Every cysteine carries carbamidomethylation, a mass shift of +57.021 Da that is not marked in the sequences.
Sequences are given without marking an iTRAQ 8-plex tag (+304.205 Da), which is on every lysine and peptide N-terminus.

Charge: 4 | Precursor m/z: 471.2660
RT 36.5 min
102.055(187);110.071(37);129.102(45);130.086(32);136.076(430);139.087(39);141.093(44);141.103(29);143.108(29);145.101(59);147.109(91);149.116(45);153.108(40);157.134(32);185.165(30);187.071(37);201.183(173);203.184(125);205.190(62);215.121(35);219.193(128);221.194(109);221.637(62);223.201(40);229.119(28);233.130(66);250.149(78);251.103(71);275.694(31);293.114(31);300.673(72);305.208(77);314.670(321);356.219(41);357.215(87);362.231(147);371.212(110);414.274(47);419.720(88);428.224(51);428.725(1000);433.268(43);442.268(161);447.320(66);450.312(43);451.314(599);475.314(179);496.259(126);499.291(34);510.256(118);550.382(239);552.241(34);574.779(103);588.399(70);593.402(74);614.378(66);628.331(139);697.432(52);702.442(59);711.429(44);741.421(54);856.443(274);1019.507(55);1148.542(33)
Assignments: 451.314 = y1, 550.382 = y2, 275.694 = y2++, 442.268 = b1, 221.637 = b1++, 499.291 = b2, 250.149 = b2++, 628.331 = b3, 314.670 = b3++, 741.421 = b4, 371.212 = b4++, 856.443 = b5, 428.725 = b5++, 1019.507 = b6, 510.256 = b6++, 1148.542 = b7, 574.779 = b7++, 419.720 = b5-H2O++, 414.274 = a1, 187.071 = internal-GE, 229.119 = internal-ID, 293.114 = internal-YE, 102.055 = E immonium, 110.071 = H immonium, 136.076 = Y immonium, 305.208 = tag ion
Putative peptide: HGEIDYEAIVK
ID confidence: firm, 99%
Molecular formula: C71[13C]14H136N20[15N]2O25 | Monoisotopic mass: 1881.0457 Da | Backbone bonds with an ion: 9 of 10 | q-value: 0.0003 | Source protein: Proteasome 26S subunit, ATPase 6 (PSMC6, A0A8C2PIN2) | Protein positions: 386-396

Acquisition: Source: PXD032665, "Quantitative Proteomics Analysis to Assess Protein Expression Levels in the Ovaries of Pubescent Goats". Source organism: Capra hircus. Conditions of this sample: strain: Anhui white goat; material: ovary; itraq mix: prepubertal and pubertal ovaries. The digesting enzyme was trypsin. Spectrometer: Q Exactive HF.